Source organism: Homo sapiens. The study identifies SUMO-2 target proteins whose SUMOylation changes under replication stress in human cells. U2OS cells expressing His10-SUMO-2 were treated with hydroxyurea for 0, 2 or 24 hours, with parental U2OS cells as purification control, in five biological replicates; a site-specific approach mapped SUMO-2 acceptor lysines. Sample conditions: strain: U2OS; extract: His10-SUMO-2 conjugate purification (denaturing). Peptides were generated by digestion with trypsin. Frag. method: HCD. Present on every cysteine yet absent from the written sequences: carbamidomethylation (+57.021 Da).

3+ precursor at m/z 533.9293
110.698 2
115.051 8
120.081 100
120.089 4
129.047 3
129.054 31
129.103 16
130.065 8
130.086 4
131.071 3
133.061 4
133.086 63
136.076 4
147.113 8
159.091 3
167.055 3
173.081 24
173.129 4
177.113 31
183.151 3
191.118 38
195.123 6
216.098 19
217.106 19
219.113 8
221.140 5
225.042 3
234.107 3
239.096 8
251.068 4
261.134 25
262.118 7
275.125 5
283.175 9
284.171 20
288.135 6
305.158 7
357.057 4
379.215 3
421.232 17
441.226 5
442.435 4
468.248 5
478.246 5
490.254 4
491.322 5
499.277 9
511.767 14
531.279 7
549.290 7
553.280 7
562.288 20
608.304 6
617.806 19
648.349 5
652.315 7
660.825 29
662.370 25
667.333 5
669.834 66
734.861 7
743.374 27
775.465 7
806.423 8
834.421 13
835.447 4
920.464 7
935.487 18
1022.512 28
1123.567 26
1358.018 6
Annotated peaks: {"b1": 115.051, "imm(F)": 120.081, "y1-H2O": 129.103, "y1-NH3": 130.086, "y1": 147.113, "int SQ": 216.098, "b2": 262.118, "int HH": 275.125, "y2": 284.171, "y3": 421.232, "y7 2+": 468.248, "y8 2+": 511.767, "y4-H2O": 531.279, "y4": 549.290, "y9-H2O 2+": 553.280, "y9 2+": 562.288, "y10-NH3 2+": 617.806, "y11-H2O 2+": 660.825, "y5": 662.370, "y11 2+": 669.834, "y12-NH3 2+": 734.861, "y12 2+": 743.374, "y6": 775.465, "y7": 935.487, "y8": 1022.512, "y9": 1123.567}
Peptide call: [+43.0058]-AFSQTSCLIQHHK, 0.99
Modified residues: carbamylation on the N-terminus
Precursor error: +2.3 ppm
Share of listed intensity explained: 54%
Protein: Zinc finger protein 655 (ZNF655, Q8N720)
Location: 416-428
Precursor neutral mass: 1598.766 Da